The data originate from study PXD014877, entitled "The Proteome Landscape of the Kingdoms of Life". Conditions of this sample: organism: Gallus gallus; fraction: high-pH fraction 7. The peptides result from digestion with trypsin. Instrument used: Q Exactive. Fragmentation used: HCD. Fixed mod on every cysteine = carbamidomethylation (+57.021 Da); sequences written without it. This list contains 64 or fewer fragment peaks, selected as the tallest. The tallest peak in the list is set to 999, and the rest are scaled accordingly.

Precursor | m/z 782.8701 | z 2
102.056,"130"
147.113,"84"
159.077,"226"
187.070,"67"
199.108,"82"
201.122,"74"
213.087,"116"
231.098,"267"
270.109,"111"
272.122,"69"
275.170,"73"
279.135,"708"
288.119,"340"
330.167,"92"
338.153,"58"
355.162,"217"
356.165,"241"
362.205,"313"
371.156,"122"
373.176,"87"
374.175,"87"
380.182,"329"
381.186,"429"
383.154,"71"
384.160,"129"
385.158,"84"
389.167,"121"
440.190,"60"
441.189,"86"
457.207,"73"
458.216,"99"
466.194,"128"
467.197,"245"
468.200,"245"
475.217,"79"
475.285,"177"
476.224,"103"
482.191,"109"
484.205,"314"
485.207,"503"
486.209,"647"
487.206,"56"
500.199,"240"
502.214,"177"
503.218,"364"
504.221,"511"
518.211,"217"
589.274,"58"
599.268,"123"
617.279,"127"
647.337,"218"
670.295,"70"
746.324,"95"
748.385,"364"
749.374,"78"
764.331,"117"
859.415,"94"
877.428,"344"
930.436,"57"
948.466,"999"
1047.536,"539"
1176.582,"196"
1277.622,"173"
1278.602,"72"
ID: TGETEVAQ[Deamidated]TGDISQK [confident]
Theoretical neutral mass: 1563.7264 Da; Precursor error: -0.5 ppm; Intensity explained: 46%; Bonds covered: 12 of 14; From protein: Single stranded DNA binding protein 1 (SSBP1, A0A8V0YLB8); Residues: 68-82; Taxon: Gallus gallus; Measured neutral mass: 1563.726 Da; Order not fixed by the main ion series: T1-G2, G10-D11
Explained peaks:
y9	948.466
y10	1047.536
y7	748.385
y8	877.428
b3	288.119
y3	362.205
internal ET	231.098
b5-H2O	500.199
b2	159.077
y6	647.337
b5	518.211
y11	1176.582
y4	475.285
y12	1277.622
imm E	102.056
b6	617.279
b6-H2O	599.268
b4-H2O	371.156
b4	389.167
internal ET-H2O	213.087
b3-H2O	270.109
y8-H2O	859.415
internal TEV	330.167
y1	147.113
internal IS	201.122
y2	275.170
internal GE	187.070